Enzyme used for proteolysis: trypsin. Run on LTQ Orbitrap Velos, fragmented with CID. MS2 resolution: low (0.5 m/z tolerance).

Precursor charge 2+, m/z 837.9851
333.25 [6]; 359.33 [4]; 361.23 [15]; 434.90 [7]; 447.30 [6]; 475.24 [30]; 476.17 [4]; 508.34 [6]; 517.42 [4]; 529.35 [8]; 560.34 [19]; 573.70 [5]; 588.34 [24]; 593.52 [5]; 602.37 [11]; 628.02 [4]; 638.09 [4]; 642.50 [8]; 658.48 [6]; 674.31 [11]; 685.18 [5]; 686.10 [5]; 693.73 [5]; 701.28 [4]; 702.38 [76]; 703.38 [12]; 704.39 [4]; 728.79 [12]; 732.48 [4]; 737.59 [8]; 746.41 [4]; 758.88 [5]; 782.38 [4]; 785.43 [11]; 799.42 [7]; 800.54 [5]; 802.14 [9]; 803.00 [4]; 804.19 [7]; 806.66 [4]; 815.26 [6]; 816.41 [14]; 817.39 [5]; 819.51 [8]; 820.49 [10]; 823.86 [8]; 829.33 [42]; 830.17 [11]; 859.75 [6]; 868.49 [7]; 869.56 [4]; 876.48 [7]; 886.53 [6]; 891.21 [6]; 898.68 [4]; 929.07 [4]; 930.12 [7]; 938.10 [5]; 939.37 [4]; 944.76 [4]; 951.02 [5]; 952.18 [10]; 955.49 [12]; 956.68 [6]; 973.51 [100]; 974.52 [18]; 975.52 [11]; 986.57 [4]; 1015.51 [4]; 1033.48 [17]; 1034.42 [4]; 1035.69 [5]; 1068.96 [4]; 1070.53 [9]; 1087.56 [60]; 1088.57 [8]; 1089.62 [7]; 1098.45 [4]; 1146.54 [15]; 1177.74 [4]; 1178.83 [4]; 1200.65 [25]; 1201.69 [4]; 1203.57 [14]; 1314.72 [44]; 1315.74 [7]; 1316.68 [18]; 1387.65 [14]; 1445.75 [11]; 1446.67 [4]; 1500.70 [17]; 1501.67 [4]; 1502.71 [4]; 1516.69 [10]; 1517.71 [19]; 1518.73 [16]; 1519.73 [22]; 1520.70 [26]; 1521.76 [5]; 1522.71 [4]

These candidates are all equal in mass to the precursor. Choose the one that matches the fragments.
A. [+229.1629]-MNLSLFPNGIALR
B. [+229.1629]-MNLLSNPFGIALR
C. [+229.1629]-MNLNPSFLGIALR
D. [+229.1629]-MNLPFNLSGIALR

[+229.1629]-MNLNPSFLGIALR, listed as C.

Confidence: 0.99
Labelled peaks:
m/z 333.25: a1
m/z 359.33: y3
m/z 361.23: b1
m/z 447.30: a2
m/z 475.24: b2
m/z 476.17: b2 iso1
m/z 529.35: y5
m/z 560.34: a3
m/z 588.34: b3
m/z 642.50: y6
m/z 674.31: a4
m/z 702.38: b4
m/z 703.38: b4 iso1
m/z 782.38: b5-NH3
m/z 799.42: b5
m/z 800.54: b5 iso1
m/z 829.33: prec-H2O^2
m/z 868.49: b6-H2O
m/z 869.56: b6-H2O iso1
m/z 876.48: y8
m/z 886.53: b6
m/z 955.49: y9-H2O
m/z 956.68: y9-H2O iso1
m/z 973.51: y9
m/z 974.52: y9 iso1
m/z 1015.51: b7-H2O
m/z 1033.48: b7
m/z 1034.42: b7 iso1
m/z 1070.53: y10-NH3
m/z 1087.56: y10
m/z 1088.57: y10 iso1
m/z 1146.54: b8
m/z 1200.65: y11
m/z 1201.69: y11 iso1
m/z 1203.57: b9
m/z 1314.72: y12
m/z 1315.74: y12 iso1
m/z 1316.68: b10
m/z 1387.65: b11
m/z 1500.70: b12
m/z 1501.67: b12 iso1